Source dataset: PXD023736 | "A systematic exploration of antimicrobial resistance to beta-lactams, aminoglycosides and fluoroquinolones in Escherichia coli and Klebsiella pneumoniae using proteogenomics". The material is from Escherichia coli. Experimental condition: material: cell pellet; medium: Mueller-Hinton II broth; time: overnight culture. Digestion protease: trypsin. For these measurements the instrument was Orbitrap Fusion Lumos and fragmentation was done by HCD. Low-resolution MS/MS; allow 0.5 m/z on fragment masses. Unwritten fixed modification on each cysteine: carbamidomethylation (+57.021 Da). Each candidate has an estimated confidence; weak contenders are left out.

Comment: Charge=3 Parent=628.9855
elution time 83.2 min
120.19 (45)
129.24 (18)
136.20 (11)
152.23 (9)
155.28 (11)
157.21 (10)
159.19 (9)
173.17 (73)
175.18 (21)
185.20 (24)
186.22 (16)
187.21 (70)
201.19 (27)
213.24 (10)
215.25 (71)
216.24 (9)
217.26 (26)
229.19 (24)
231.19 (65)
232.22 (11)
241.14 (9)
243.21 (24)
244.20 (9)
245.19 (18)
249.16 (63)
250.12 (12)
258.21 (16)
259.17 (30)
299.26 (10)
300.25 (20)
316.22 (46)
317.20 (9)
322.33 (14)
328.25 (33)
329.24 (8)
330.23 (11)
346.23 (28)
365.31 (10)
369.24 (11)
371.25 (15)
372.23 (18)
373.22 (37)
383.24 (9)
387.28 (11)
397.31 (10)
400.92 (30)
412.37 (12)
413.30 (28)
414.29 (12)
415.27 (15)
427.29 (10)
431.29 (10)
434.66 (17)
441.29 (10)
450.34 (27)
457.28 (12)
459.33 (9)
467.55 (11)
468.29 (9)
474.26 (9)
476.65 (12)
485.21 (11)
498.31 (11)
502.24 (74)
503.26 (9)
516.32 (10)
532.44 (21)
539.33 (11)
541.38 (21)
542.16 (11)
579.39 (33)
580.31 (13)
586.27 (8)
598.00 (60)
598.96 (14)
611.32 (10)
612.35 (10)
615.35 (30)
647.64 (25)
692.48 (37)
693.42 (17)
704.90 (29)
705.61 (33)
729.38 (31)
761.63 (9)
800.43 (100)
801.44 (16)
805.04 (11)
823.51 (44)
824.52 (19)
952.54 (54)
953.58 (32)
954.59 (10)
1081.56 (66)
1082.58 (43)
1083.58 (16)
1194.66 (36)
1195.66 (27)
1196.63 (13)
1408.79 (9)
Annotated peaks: F immonium (120.19); y1 (175.18); a2 (249.16); b2-H2O (259.17); y2 (322.33); b3-H2O or b6 2+ (346.23); y6 2+ (412.37); y3 (450.34); b8 2+ (467.55); y8 2+ (541.38); y4 (579.39); y4 13C (580.31); y9 2+ (598.00); y10 2+ (647.64); y5 (692.48); y5 13C (693.42); y11 2+ (704.90); y12 2+ (761.63); y13 2+ (805.04); y6 (823.51); y6 13C (824.52); y7 (952.54); y7 13C (953.58); y8 (1081.56); y8 13C (1082.58); y9 (1194.66); y9 13C (1195.66); y11 (1408.79)
Candidate sequences:
1. EFSIDVLEEMLEKFR - 0.99
Modified residues: none
Theoretical neutral mass: 1883.9339 Da
Error: +0.4 ppm
Intensity explained: 36%
Bond coverage: 13 of 14
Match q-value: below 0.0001
Taxon: Escherichia coli